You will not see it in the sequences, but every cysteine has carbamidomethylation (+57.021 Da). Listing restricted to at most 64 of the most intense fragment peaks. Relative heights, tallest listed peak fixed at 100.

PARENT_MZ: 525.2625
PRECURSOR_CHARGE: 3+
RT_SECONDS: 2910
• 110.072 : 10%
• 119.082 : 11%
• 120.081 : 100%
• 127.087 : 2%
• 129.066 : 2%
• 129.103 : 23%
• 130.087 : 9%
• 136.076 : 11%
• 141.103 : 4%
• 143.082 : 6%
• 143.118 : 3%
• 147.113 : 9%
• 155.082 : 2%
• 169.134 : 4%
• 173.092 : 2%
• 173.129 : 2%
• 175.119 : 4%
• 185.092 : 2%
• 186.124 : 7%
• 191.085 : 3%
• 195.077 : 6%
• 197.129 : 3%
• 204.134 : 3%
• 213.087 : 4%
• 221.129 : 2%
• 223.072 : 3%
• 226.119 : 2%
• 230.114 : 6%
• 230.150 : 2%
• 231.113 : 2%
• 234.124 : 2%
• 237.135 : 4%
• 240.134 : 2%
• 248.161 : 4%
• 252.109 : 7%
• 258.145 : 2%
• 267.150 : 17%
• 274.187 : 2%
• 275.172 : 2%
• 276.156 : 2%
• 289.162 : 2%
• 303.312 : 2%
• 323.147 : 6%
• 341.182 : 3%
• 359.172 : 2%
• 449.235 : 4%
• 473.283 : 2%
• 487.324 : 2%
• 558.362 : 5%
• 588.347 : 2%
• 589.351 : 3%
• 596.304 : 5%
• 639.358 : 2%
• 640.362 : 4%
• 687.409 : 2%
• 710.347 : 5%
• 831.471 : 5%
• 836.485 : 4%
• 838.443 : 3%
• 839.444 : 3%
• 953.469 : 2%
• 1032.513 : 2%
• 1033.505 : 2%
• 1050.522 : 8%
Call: FFTQPDKNFSNTK [near certain, 99%]
Mods: none
Elemental formula: C72H104N18O22
Calculated mass: 1572.7573 Da
Precursor error: +5.3 ppm
Species: Mus musculus
Residues the ladder does not order: F1-Q4, S10-N11
Interpreted peaks:
* 120.08 = imm. F
* 129.10 = y1-H2O
* 130.09 = y1-NH3
* 147.11 = y1
* 173.09 = y3-NH3 2+
* 185.09 = int. PD-CO
* 213.09 = int. PD
* 226.12 = int. QP
* 230.11 = int. TQ
* 230.15 = y2-H2O
* 248.16 = y2
* 267.15 = a2
* 341.18 = int. PDK
* 449.24 = y4
* 596.30 = y5
* 710.35 = y6
* 838.44 = y7
* 839.44 = y7 13C
* 953.47 = y8
* 1032.51 = y9-H2O
* 1033.51 = y9-NH3
* 1050.52 = y9

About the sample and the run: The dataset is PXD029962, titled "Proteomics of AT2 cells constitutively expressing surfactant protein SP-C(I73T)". The biological material was derived from Mus musculus. Sample conditions: strain: C57BL/6J; material: isolated lung alveolar type 2 cells; genotype: wild type (WT/CreERT). Cleaved with trypsin. MS/MS on Q Exactive HF, fragmentation by HCD.